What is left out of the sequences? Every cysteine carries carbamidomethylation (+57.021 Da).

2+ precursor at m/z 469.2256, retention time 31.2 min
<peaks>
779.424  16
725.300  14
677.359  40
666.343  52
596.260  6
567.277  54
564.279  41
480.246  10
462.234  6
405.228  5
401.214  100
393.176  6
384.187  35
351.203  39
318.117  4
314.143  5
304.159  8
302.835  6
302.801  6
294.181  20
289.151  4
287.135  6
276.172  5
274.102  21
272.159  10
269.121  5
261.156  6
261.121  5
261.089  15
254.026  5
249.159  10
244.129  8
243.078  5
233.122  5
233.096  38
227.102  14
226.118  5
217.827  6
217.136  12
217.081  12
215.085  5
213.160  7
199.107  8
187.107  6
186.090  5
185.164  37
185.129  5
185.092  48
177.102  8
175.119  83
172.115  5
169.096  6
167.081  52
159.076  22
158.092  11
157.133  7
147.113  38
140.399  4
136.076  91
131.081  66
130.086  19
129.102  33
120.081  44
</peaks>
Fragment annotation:
m/z 175.12: y1 +R
m/z 304.16: y2 +E
m/z 401.21: y3 +P
m/z 564.28: y4 +Y
m/z 677.36: y5 +L
m/z 261.09: b2 +EM
m/z 158.09: y1-NH3
m/z 287.14: y2-NH3
m/z 384.19: y3-NH3
m/z 243.08: b2-H2O
m/z 233.10: a2
m/z 136.08: Y immonium
Candidate sequences: {"EMLYPER": "confident, 99%"}
Mods: none
Molecular formula: C41H64N10O13S
Calculated mass: 936.4375 Da
Precursor error: -0.9 ppm
Explained intensity: 37%
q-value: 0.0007
Protein match: RNA polymerase-associated protein RapA (rapA, B4F2H6)
Position in protein: 465-471
Protein's organism: Proteus mirabilis
Precursor neutral mass: 936.437 Da

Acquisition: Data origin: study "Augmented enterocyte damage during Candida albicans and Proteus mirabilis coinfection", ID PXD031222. The study's record names Candida albicans and Proteus mirabilis HI4320. The sample: strain: HI4320; medium: KBM cell culture medium; treatment: none (unconditioned medium); time: 5 h. The sample was digested using trypsin. The instrument used was Q Exactive HF.